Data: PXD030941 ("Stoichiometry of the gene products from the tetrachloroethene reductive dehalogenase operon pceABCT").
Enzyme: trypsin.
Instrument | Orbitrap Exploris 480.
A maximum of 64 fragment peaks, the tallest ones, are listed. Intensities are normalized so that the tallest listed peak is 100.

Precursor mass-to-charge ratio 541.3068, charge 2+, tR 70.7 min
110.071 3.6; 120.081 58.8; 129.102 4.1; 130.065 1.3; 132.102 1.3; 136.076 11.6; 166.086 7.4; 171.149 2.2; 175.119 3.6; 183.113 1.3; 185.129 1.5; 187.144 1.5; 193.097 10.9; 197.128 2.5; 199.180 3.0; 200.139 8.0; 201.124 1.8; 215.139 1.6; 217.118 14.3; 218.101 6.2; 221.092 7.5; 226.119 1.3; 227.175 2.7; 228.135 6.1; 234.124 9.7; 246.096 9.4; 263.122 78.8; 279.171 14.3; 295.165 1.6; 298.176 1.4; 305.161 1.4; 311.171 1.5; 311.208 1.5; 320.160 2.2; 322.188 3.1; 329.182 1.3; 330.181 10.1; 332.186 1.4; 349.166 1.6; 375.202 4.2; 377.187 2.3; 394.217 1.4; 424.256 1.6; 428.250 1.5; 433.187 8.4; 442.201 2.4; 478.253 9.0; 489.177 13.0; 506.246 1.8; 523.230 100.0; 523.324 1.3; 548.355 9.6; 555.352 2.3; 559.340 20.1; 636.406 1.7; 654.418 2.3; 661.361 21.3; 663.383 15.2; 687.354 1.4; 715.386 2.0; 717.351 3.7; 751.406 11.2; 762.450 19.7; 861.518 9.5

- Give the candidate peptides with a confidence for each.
  1) GYVVDILFR (prob. 99%)

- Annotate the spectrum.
  120.081 → imm F
136.076 → imm Y
175.119 → y1
193.097 → a2
221.092 → b2
305.161 → y2-NH3
320.160 → b3
322.188 → y2
548.355 → y4
663.383 → y5
762.450 → y6
861.518 → y7

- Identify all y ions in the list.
  y1, y2, y4, y5, y6 and y7.

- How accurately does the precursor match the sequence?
  The error is +2.1 ppm relative to the theoretical m/z of 541.3057.